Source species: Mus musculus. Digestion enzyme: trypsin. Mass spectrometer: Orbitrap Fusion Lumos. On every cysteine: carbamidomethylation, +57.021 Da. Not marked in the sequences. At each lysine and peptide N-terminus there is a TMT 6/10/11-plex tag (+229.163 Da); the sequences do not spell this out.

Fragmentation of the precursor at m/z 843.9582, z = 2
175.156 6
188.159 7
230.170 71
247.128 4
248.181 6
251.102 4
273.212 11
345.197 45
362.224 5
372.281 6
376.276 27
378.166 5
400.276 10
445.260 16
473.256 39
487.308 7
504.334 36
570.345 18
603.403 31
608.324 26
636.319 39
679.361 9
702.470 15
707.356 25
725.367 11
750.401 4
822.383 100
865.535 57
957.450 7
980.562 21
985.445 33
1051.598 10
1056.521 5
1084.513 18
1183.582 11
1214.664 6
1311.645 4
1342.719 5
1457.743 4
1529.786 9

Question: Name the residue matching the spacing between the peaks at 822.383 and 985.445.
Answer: The gap is 163.062, which matches tyrosine (Y), residue mass 163.063.

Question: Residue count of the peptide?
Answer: 10 residues in total.

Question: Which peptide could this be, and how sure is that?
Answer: DQYAN(deam)YVVQK
ID confidence: almost certain
Other possibilities: none

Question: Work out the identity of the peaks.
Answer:
* 822.38 = b5
* 230.17 = whole tag
* 865.54 = y5
* 345.20 = b1
* 473.26 = b2
* 636.32 = b3
* 504.33 = y2
* 985.45 = b6
* 603.40 = y3
* 376.28 = y1
* 608.32 = a3
* 707.36 = b4
* 980.56 = y6
* 1084.51 = b7
* 445.26 = a2
* 702.47 = y4
* 1183.58 = b8
* 1051.60 = y7
* 679.36 = a4
* 957.45 = a6
* 487.31 = y2-NH3
* 1214.66 = y8
* 1056.52 = a7
* 378.17 = int(N(deam)YV)
* 1342.72 = y9
* 1311.65 = b9

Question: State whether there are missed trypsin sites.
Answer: No missed cleavages.

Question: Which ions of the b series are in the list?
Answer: b1, b2, b3, b4, b5, b6, b7, b8 and b9.

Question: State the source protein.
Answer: Pumilio homolog 1 (Pum1, Q80U78), residues 1121 to 1130 (shared; other genes: 1).

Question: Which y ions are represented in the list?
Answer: y1, y2, y3, y4, y5, y6, y7, y8 and y9.